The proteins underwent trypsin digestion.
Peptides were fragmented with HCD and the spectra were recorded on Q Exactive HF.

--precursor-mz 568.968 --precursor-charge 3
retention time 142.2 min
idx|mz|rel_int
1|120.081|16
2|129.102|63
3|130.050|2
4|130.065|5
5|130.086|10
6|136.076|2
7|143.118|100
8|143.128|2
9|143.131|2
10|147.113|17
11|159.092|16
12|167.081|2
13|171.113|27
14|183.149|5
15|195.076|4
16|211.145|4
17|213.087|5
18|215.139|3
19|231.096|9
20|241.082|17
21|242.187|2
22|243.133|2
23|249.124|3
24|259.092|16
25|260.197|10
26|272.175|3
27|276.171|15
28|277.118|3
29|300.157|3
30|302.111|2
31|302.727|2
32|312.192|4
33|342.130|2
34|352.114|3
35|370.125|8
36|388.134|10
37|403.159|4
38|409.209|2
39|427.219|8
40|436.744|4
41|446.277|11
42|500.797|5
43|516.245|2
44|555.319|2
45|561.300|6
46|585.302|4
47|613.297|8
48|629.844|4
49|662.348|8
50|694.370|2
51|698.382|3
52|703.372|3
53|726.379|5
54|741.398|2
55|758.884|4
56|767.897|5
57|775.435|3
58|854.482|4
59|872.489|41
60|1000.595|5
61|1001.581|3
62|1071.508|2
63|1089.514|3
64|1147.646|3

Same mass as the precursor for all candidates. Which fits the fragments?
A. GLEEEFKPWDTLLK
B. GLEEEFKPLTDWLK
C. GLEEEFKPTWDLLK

Answer: B
b and y ions matched in the spectrum: 12 for A, 15 for B and 12 for C.

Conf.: 99%
Fragment matches: imm(F) 120.081, y1-H2O 129.102, y1-NH3 130.086, a2 143.118, y1 147.113, imm(W) 159.092, b2 171.113, PL-CO internal 183.149, PL internal 211.145, LT internal 215.139, EE-CO internal 231.096, EE-H2O internal 241.082, y2-H2O 242.187, LE internal 243.133, EF-CO internal 249.124, EE internal 259.092, y2 260.197, FK internal 276.171, EF internal 277.118, b3 300.157, DW internal 302.111, PLT internal 312.192, EEE-H2O internal 370.125, EEE internal 388.134, TDW internal 403.159, PLTD internal 427.219, y7^2+ 436.744, y3 446.277, y8^2+ 500.797, LTDW internal 516.245, y4 561.300, PLTDW internal 613.297, y10-H2O^2+ 629.844, y5 662.348, y11-H2O^2+ 694.370, y11^2+ 703.372, PLTDWL internal 726.379, y12-H2O^2+ 758.884, y12^2+ 767.897, y6 775.435, y7-H2O 854.482, y7 872.489, y8 1000.595, y9 1147.646